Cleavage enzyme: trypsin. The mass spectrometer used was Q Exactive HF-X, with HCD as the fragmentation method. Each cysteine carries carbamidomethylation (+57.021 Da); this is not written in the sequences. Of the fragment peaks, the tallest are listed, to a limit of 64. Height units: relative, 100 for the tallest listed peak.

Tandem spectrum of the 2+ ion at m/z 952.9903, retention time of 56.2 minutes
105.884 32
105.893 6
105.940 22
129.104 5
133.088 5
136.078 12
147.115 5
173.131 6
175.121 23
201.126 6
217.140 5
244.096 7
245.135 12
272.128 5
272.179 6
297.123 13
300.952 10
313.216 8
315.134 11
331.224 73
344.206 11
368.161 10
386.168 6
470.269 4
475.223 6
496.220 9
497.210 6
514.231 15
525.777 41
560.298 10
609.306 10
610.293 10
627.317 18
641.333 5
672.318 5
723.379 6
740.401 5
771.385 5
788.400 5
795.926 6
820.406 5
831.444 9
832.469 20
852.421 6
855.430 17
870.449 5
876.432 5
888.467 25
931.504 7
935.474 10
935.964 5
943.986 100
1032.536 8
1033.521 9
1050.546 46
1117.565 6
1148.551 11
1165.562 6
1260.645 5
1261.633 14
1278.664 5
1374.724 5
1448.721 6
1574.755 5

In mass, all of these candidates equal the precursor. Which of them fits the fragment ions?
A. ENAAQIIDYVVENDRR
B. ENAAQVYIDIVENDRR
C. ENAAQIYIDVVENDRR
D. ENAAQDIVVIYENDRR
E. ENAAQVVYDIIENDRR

The answer is A. In terms of matched b and y ions, the counts are 18 for A, 13 for B, 15 for C, 11 for D and 11 for E.

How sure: secure
Identified fragments: 175.121 [y1]; 331.224 [y2]; 560.298 [y4]; 1050.546 [y8]; 525.777 [y8^2+]; 1278.664 [y10]; 795.926 [y13^2+]; 831.444 [y14^2+]; 888.467 [y15^2+]; 244.096 [b2]; 315.134 [b3]; 386.168 [b4]; 514.231 [b5]; 627.317 [b6]; 740.401 [b7]; 855.430 [b8]; 1117.565 [b10]; 1574.755 [b14]; 313.216 [y2-H2O]; 672.318 [y5-NH3]; 771.385 [y6-NH3]; 870.449 [y7-NH3]; 1032.536 [y8-H2O]; 1033.521 [y8-NH3]; 1148.551 [y9-NH3]; 1260.645 [y10-H2O]; 1261.633 [y10-NH3]; 1374.724 [y11-NH3]; 297.123 [b3-H2O]; 368.161 [b4-H2O]; 496.220 [b5-H2O]; 497.210 [b5-NH3]; 609.306 [b6-H2O]; 610.293 [b6-NH3]; 723.379 [b7-NH3]; 943.986 [p-H2O^2+]; 470.269 [QIID internal]; 136.078 [imm Y]